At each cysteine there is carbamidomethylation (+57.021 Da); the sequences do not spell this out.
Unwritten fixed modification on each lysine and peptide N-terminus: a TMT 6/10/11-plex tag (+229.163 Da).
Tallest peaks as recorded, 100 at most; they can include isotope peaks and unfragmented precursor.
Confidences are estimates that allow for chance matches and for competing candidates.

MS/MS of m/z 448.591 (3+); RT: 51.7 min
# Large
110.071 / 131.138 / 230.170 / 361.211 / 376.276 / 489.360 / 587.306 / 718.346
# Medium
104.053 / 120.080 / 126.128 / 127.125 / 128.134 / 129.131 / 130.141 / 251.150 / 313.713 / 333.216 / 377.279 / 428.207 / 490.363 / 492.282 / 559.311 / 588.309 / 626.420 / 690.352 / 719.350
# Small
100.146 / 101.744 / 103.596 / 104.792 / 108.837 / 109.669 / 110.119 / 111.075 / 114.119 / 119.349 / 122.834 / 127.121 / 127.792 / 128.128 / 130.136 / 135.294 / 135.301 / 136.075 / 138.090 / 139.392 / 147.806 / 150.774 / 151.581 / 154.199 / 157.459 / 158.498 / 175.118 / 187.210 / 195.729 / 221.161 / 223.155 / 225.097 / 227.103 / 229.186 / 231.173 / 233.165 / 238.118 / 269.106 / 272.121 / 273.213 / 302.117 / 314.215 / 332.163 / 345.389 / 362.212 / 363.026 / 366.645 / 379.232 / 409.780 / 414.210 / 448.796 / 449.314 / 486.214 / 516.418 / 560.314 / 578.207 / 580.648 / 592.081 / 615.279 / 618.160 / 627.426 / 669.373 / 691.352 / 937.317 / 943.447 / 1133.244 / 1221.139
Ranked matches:
1) MPEMHLK - 98%
Theoretical neutral mass: 1342.7507 Da; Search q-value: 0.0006; Source protein: AHNAK nucleoprotein (AHNAK, A0ABI8ARF9); Residues: 3645-3651; Organism: Felis catus
Identified fragments: imm. H = 110.07, b3 = 587.31, y2 = 489.36, y1 = 376.28, b4 = 718.35, b1 = 361.21, tag ion = 230.17, reporter = 131.14, reporter = 129.13, reporter = 127.13, reporter = 130.14, y2 M+1 = 490.36, b4 M+1 = 719.35, b3 M+1 = 588.31, y3^2 = 313.71, a3 = 559.31, a4 = 690.35, y3 = 626.42, a1 = 333.22, reporter = 128.13, imm. M = 104.05, y1 M+1 = 377.28, b5^2 = 428.21, int. HL = 251.15, reporter = 126.13, y6^2 = 492.28, int. PE = 227.10, int. MH = 269.11, a4 M+1 = 691.35, int. HL-CO = 223.16, b1 M+1 = 362.21, y3^2 M+1 = 314.22, y3 M+1 = 627.43, reporter = 128.13, a3 M+1 = 560.31, y4^2 = 379.23, reporter = 130.14, imm. H M+1 = 111.08, tag ion M+1 = 231.17, reporter = 127.12

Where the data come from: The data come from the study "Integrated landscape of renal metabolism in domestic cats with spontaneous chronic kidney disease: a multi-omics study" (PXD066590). The sample analysed here came from Felis catus. The sample: material: kidney medulla. Proteins were proteolysed with trypsin. Which instrument? Orbitrap Fusion Lumos.